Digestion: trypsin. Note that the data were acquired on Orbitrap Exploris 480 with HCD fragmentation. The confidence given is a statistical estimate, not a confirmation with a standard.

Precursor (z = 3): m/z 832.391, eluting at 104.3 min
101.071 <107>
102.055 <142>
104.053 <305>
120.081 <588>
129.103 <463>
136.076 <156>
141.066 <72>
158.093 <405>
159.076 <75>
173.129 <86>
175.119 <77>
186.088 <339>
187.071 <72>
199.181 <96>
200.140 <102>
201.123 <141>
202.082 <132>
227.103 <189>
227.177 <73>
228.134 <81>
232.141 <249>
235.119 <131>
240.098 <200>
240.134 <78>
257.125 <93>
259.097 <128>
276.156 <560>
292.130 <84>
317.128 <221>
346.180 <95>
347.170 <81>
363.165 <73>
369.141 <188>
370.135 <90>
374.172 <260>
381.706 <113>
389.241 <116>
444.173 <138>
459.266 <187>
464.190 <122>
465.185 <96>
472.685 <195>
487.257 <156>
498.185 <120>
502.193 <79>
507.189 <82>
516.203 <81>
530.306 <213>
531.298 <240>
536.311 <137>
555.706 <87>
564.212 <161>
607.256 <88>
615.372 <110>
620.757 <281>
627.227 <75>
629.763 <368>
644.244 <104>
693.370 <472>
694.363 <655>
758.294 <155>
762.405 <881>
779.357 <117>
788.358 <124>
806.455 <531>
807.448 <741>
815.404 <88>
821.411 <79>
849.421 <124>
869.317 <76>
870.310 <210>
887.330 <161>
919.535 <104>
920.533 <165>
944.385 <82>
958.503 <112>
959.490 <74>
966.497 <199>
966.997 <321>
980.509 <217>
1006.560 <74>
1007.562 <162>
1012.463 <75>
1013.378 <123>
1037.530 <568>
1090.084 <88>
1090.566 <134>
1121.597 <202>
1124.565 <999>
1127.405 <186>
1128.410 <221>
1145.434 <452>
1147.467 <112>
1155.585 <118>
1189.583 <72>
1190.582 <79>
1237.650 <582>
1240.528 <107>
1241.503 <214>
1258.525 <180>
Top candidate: QQEEENEGSNILSGFAPEFLKE
Est. probability: 99%
PTMs: none | Molecular formula: C108H163N27O41 | Calculated mass: 2494.1500 Da | Explained intensity: 40% | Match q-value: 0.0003 | Precursor neutral mass: 2494.151 Da | Specificity: one end was not made by the enzyme | Order not shown by the fragments: E3-N6, G8-N10, F15-A16, P17-E18, K21-E22
Peak labels:
1124.565  y10
762.405  y6
120.081  imm(F)
1237.650  y11
1037.530  y9
276.156  y2
1145.434  b10
374.172  internal-PEF
1128.410  b10-NH3
980.509  y8
1241.503  b11-NH3
870.310  b7-NH3
240.098  b2-NH3
369.141  b3-NH3
1258.525  b11
887.330  b7
487.257  internal-PEFL
758.294  b6
102.055  imm(E)
536.311  y4
1013.378  b9-H2O
498.185  b4-NH3
389.241  y3
381.706  y6++
101.071  a1
257.125  b2
292.130  internal-SGF
627.227  b5-NH3
363.165  internal-SGFA